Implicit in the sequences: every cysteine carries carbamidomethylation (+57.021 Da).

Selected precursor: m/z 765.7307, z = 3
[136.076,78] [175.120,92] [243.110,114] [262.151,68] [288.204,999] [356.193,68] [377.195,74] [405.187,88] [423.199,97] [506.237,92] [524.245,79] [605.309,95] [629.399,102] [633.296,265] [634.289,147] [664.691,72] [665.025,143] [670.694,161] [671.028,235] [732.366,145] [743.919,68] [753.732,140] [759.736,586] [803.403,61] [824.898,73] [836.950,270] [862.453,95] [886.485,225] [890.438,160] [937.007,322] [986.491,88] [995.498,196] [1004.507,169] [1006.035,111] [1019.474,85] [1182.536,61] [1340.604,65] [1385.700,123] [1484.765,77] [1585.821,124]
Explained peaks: [(175.12, "y1"), (288.20, "y2"), (629.40, "y5"), (743.92, "y13++"), (836.95, "y15++"), (886.49, "y16++"), (937.01, "y17++"), (670.69, "y18+++"), (423.20, "b4"), (524.25, "b5"), (890.44, "b17++"), (1004.51, "b19++"), (506.24, "b5-H2O"), (605.31, "b6-H2O"), (824.90, "b16-H2O++"), (995.50, "b19-H2O++"), (759.74, "precursor-H2O+++"), (671.03, "y18+++ isotope")]
Peptide call: EGVHTVGELVGRTESDLLDIR
Confidence in the match: fairly confident
Runners-up: n/a
Mass error: -7.1 ppm
Intensity explained: 64%
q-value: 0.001
Precursor neutral mass: 2294.170 Da

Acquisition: The digestion used trypsin. Mass spectrometer: Q Exactive. Fragmentation method: HCD.